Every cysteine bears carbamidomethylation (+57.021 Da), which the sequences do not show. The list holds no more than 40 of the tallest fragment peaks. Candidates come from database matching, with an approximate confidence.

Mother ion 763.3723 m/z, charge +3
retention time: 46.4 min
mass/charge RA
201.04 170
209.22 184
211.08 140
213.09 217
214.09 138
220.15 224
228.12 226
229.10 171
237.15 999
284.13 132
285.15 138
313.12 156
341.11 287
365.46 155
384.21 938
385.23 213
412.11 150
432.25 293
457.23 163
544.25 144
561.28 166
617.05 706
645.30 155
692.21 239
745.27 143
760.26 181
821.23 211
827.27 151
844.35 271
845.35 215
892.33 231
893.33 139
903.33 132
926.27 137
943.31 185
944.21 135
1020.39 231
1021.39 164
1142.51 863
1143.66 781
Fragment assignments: 432.25 -> y4, 561.28 -> y5 +E, 692.21 -> y6 +M, 821.23 -> y7 +E, 892.33 -> y8 +A, 1020.39 -> y9 +Q, 617.05 -> y11 2+ +PD, 228.12 -> b2 +VQ, 457.23 -> b5 +AGT, 544.25 -> b6 +S, 844.35 -> b8 +WN, 943.31 -> b9 +V, 211.08 -> b2-NH3, 827.27 -> b8-NH3, 893.33 -> y8 iso1, 944.21 -> b9 iso1, 1021.39 -> y9 iso1
Candidate peptides:
- VQAGTSWNVIPDQAEMEGTVR [very high, 99%]
Mods: none
Molecular formula: C97H154N28O34S
Mass error: +2.1 ppm
Share of listed intensity explained: 36%
Bonds covered: 12 of 20
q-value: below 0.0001
Measured neutral mass: 2287.095 Da

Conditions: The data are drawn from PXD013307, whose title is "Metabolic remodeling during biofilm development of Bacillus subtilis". The sample comes from Bacillus subtilis subsp. subtilis NCIB 3610 = ATCC 6051 = DSM 10. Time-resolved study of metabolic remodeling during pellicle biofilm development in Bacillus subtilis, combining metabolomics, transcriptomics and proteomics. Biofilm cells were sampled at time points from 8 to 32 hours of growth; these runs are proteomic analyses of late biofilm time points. Experimental condition: strain: NCIB 3610; material: pellicle biofilm cells; time: 28 h. Proteins were cut into peptides with trypsin. Fragmentation was carried out by HCD. Fragments were measured at unit resolution, so match them within 0.5 m/z.